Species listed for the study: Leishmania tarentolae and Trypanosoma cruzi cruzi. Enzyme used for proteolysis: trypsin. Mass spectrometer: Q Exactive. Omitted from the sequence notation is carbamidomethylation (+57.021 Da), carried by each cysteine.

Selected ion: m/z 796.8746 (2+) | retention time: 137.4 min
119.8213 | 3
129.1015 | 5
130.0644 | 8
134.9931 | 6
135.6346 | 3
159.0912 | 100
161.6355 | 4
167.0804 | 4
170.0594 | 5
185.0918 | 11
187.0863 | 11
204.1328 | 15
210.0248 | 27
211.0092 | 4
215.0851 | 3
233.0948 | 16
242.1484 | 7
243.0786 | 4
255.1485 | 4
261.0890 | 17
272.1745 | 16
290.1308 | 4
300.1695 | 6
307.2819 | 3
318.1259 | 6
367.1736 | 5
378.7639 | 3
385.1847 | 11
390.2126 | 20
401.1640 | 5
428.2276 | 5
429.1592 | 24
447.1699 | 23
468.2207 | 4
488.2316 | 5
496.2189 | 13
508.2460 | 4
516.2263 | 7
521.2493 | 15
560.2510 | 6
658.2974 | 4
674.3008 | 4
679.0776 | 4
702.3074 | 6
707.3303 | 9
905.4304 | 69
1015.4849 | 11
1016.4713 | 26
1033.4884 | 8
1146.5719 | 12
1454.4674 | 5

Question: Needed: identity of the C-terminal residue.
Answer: Lysine, K.

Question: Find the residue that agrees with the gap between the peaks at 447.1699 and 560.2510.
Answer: The peaks are 113.0811 apart, matching leucine or isoleucine (L/I) with residue mass 113.0841.

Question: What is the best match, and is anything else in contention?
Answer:
- EMWLQPTWMWGK	0.99

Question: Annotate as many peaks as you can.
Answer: 159.09 Imm-W; 905.43 y7; 429.16 b3-H2O; 447.17 b3; 390.21 y3; 261.09 b2; 272.17 int. WL-CO; 233.09 a2; 521.25 y4; 204.13 y2; 1146.57 y9; 385.18 int. PTW; 1015.48 y8-H2O; 707.33 y5; 1033.49 y8; 242.15 int. LQ; 516.23 int. PTWM; 300.17 int. WL; 560.25 b4; 318.13 int. MW; 702.31 int. PTWMW; 367.17 int. PTW-H2O; 428.23 int. WLQ; 129.10 y1-H2O; 290.13 int. MW-CO; 508.25 y8-H2O^2; 243.08 b2-H2O

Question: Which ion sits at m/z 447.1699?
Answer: The ion b3 gives the peak at m/z 447.1699; it corresponds to the first 3 residues (EMW), charge 1+.